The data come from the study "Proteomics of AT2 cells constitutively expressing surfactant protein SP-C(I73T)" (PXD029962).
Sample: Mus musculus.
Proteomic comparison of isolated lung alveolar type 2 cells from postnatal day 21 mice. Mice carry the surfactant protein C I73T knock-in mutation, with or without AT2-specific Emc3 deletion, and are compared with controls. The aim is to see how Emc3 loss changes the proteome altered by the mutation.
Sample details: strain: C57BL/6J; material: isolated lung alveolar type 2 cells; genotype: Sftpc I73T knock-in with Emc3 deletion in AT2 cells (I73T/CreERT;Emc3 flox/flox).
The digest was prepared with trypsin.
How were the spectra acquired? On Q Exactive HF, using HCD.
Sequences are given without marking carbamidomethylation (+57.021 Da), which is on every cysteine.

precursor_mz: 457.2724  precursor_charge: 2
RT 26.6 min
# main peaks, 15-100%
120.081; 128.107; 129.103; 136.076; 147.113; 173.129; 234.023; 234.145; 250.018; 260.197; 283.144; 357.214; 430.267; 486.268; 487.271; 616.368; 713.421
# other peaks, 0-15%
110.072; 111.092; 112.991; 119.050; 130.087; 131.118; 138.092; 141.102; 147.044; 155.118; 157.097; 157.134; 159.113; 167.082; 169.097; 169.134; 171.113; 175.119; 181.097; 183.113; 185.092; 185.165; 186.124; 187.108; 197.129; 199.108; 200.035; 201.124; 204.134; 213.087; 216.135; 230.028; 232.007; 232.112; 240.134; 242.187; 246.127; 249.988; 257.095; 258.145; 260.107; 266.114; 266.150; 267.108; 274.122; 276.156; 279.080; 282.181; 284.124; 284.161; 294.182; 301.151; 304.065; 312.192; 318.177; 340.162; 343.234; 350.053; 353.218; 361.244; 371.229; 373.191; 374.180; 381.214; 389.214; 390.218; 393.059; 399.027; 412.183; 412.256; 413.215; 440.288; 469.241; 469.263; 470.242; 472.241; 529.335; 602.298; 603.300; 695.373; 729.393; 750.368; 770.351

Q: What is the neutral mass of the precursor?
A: By the relation M = (m/z − 1.00728) × 2, M is 912.530 Da.

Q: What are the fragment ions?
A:
- 147.113: y1 +K
- 234.145: y2 +S
- 430.267: y4 +PV
- 529.335: y5 +V
- 616.368: y6 +S
- 713.421: y7 +P
- 357.214: y7(2+)
- 201.124: b2 +VT
- 129.103: y1-H2O
- 130.087: y1-NH3
- 216.135: y2-H2O
- 412.256: y4-H2O
- 183.113: b2-H2O
- 173.129: a2
- 266.150: int(PSV-H2O)
- 284.161: int(PSV)
- 381.214: int(PSVP)

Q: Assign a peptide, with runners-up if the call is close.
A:
1. VTPSVPVSK | 99%

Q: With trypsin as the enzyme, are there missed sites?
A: Zero missed sites.

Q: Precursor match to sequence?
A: The theoretical m/z is 457.2713, which gives an error of +2.4 ppm.

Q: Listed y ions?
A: y1, y2, y4, y5, y6 and y7.

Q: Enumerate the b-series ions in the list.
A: b2.